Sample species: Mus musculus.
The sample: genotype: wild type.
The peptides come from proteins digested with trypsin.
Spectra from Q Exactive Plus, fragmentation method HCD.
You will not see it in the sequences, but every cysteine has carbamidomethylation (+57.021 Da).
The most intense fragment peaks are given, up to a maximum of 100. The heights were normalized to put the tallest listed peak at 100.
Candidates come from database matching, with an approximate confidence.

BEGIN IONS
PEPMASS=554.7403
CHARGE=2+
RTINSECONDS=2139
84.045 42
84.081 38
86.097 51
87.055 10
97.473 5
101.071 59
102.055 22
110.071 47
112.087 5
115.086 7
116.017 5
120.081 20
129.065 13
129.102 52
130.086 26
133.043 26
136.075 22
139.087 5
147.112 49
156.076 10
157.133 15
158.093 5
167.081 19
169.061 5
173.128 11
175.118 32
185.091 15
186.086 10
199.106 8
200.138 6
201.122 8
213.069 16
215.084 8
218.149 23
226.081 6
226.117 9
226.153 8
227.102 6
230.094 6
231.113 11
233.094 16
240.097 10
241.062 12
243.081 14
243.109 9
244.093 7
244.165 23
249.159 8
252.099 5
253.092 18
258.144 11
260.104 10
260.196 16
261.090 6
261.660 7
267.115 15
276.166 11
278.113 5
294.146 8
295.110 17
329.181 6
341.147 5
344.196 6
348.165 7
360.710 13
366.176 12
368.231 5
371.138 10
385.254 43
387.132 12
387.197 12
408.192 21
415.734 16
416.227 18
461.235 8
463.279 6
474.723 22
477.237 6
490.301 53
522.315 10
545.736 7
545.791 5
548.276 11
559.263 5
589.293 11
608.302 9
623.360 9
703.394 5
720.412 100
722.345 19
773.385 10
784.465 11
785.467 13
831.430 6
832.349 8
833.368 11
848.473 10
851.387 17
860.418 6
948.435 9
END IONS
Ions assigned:
147.112,y1 +K
218.149,y2 +A
461.235,y4 +NE
608.302,y5 +F
722.345,y6 +N
851.387,y7 +E
948.435,y8 +P
474.723,y8²⁺
387.132,b3 +CPE
129.102,y1-H2O
130.086,y1-NH3
200.138,y2-H2O
201.122,y2-NH3
329.181,y3-H2O
133.043,a1
230.094,a2
545.736,p-H2O²⁺
84.045,imm(E-H2O)
84.081,imm(K-NH3)
87.055,imm(N)
102.055,imm(E)
120.081,imm(F)
Sequences that fit:
  CPENFNEAK (99%)
Formula: C46H69N13O17S
Theoretical neutral mass: 1107.4655 Da
Precursor mass error: +0.5 ppm
Share of listed intensity explained: 28%
Bonds covered: 7 of 8
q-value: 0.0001
Measured neutral mass: 1107.466 Da
Order not fixed by the main ion series: N6-E7